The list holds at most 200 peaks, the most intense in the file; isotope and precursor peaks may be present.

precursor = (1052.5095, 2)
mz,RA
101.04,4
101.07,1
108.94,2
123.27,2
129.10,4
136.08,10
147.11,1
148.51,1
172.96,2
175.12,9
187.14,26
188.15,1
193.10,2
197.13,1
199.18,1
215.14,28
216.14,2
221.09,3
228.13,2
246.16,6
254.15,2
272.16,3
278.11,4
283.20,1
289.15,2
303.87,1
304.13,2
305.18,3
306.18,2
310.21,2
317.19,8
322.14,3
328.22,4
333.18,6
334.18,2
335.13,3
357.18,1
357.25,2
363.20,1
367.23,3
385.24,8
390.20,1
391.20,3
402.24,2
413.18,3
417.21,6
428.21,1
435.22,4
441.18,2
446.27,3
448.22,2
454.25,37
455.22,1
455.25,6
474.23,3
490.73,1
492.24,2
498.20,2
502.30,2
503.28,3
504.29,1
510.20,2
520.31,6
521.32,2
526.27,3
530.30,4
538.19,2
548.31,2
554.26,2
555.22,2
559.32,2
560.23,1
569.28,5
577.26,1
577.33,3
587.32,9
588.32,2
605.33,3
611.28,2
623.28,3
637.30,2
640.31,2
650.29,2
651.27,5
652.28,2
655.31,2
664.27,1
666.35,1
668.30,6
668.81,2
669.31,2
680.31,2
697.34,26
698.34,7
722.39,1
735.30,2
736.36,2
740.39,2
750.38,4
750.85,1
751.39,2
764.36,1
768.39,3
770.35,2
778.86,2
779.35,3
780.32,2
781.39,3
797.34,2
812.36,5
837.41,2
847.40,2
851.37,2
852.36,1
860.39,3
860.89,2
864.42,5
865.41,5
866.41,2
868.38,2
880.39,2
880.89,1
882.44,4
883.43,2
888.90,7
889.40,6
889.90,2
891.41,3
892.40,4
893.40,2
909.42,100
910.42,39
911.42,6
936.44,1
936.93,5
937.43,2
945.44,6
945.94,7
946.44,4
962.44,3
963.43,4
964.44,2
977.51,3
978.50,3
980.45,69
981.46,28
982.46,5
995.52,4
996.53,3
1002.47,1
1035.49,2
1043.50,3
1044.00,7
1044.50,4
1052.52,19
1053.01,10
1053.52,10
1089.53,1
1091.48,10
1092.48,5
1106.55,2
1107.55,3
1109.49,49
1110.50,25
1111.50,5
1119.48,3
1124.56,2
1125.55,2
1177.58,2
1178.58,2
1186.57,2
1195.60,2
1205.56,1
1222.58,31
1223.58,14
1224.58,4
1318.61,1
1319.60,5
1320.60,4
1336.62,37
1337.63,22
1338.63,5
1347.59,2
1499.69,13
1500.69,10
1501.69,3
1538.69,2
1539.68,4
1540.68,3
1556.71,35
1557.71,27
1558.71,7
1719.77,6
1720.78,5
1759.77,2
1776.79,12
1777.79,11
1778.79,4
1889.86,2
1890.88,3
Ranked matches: {"TLLGYGYNLEAPDQDHAAR": 0.99}
Modified residues: none
Monoisotopic mass: 2103.0021 Da
Protein: Ryanodine receptor 2 (RYR2, Q92736)
Measured neutral mass: 2103.004 Da
Peak identities:
- Imm-Q, 101.07
- Imm-Y, 136.08
- y1, 175.12
- a2, 187.14
- a2 iso1, 188.15
- internal GY-CO, 193.10
- b2-H2O, 197.13
- b2, 215.14
- b2 iso1, 216.14
- internal GY, 221.09
- internal NL, 228.13
- y2, 246.16
- internal YN, 278.11
- b3-H2O, 310.21
- y3, 317.19
- b3, 328.22
- internal LGY, 334.18
- internal GYN, 335.13
- internal NLE, 357.18
- a4, 357.25
- b4-H2O, 367.23
- b4, 385.24
- internal YNL, 391.20
- internal NLEA, 428.21
- internal GYGY, 441.18
- internal GYNL, 448.22
- y4, 454.25
- y4 iso1, 455.25
- y9++, 490.73
- internal YGYN, 498.20
- a5, 520.31
- a5 iso1, 521.32
- b5-H2O, 530.30
- b5, 548.31
- y5, 569.28
- a6, 577.33
- b6-H2O, 587.32
- b6-H2O iso1, 588.32
- b6, 605.33
- internal PDQDHA, 664.27
- y12++, 668.81
- y6-NH3, 680.31
- y6, 697.34
- y6 iso1, 698.34
- a7, 740.39
- b7-H2O, 750.38
- b7-H2O iso1, 751.39
- b7, 768.39
- y14-NH3++, 770.35
- y14++, 778.86
- y14++ iso1, 779.35
- y7, 812.36
- y15++, 860.39
- y15++ iso1, 860.89
- b8-H2O, 864.42
- b8-NH3, 865.41
- b8-NH3 iso1, 866.41
- y16-NH3++, 880.39
- y16-NH3++ iso1, 880.89
- b8, 882.44
- b8 iso1, 883.43
- y16++, 888.90
- y16++ iso1, 889.40
- y16++ iso2, 889.90
- y8-H2O, 891.41
- y8-NH3, 892.40
- y8-NH3 iso1, 893.40
- y8, 909.42
- y8 iso1, 910.42
- y8 iso2, 911.42
- y17-H2O++, 936.44
- y17-NH3++, 936.93
- y17-NH3++ iso1, 937.43
- y17++, 945.44
- y17++ iso1, 945.94
- y17++ iso2, 946.44
- y9-H2O, 962.44
- y9-NH3, 963.43
- y9-NH3 iso1, 964.44
- b9-H2O, 977.51
- y9, 980.45
- y9 iso1, 981.46
- y9 iso2, 982.46
- b9, 995.52
- b9 iso1, 996.53
- precursor-H2O++, 1043.50
- precursor-NH3++, 1044.00
- precursor-NH3++ iso1, 1044.50
- y10-H2O, 1091.48
- y10-H2O iso1, 1092.48
- b10-H2O, 1106.55
- b10-H2O iso1, 1107.55
- y10, 1109.49
- y10 iso1, 1110.50
- y10 iso2, 1111.50
- b10, 1124.56
- b11-H2O, 1177.58
- b11-NH3, 1178.58
- b11, 1195.60
- y11-NH3, 1205.56
- y11, 1222.58
- y11 iso1, 1223.58
- y11 iso2, 1224.58
- y12-H2O, 1318.61
- y12-NH3, 1319.60
- y12-NH3 iso1, 1320.60
- y12, 1336.62
- y12 iso1, 1337.63
- y12 iso2, 1338.63
- y13, 1499.69
- y13 iso1, 1500.69
- y13 iso2, 1501.69
- y14-H2O, 1538.69
- y14-NH3, 1539.68
- y14-NH3 iso1, 1540.68
- y14, 1556.71
- y14 iso1, 1557.71
- y14 iso2, 1558.71
- y15, 1719.77
- y15 iso1, 1720.78
- y16-NH3, 1759.77
- y16, 1776.79
- y16 iso1, 1777.79
- y16 iso2, 1778.79
- y17, 1889.86
- y17 iso1, 1890.88

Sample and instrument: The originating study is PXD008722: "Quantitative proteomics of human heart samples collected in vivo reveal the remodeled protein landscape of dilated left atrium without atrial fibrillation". Source organism: Homo sapiens. Experimental condition: material: right atrium biopsy; clinical group: mitral valve regurgitation; fraction: 1. Protein digestion was performed with trypsin. Instrument: Q Exactive; fragmentation: HCD.